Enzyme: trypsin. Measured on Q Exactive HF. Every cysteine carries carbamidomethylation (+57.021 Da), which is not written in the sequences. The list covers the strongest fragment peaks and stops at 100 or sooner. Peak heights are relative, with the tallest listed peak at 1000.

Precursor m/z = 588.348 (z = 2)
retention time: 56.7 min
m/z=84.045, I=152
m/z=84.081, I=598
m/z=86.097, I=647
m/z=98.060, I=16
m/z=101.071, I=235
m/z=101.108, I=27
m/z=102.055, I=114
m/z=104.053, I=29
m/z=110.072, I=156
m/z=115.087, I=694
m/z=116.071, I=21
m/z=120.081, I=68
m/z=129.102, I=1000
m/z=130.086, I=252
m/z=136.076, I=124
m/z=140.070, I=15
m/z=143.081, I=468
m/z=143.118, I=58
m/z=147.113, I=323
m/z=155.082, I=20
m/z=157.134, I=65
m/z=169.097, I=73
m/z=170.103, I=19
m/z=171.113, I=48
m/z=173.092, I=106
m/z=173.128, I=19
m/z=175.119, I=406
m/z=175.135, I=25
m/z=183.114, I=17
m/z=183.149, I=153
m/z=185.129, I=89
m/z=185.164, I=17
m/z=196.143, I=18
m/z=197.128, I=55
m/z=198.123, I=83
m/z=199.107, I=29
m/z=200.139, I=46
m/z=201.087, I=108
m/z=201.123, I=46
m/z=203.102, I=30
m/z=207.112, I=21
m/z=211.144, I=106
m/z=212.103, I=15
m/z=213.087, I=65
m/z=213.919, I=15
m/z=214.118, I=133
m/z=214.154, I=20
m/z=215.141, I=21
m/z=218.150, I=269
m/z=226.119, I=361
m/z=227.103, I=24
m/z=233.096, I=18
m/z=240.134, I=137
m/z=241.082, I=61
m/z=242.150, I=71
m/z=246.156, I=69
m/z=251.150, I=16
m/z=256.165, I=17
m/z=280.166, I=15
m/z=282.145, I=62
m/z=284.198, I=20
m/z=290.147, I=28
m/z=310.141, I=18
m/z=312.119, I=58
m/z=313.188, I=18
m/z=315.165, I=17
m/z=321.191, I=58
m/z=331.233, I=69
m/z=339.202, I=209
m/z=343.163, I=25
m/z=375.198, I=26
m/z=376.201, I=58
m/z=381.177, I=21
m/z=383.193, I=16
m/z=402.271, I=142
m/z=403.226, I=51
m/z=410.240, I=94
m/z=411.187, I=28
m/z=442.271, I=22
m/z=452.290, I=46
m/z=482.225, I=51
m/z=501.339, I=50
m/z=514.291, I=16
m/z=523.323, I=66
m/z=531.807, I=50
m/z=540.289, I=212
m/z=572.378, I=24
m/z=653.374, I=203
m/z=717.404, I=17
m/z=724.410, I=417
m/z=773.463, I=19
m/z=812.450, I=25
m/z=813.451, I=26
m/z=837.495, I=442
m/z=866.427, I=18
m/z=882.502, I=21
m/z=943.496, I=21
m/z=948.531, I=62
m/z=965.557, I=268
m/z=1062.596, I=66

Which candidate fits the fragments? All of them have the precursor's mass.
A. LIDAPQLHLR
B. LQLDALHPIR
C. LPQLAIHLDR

Result: C, LPQLAIHLDR. Matched b and y ions stand at 3 for A, 4 for B and 15 for C.

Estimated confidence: very strong, 99%
Assignments: 86.097 is L/I immonium; 837.495 is y7; 724.410 is y6; 175.119 is y1; 965.557 is y8; 101.071 is Q immonium; 540.289 is y4; 339.202 is b3; 653.374 is y5; 110.072 is H immonium; 183.149 is a2; 84.045 is Q-NH3 immonium; 211.144 is b2; 410.240 is y7-H2O++; 523.323 is b5; 1062.596 is y9; 948.531 is y8-NH3; 321.191 is b3-H2O; 403.226 is y3; 531.807 is y9++; 452.290 is b4; 290.147 is y2; 773.463 is b7; 313.188 is internal QLA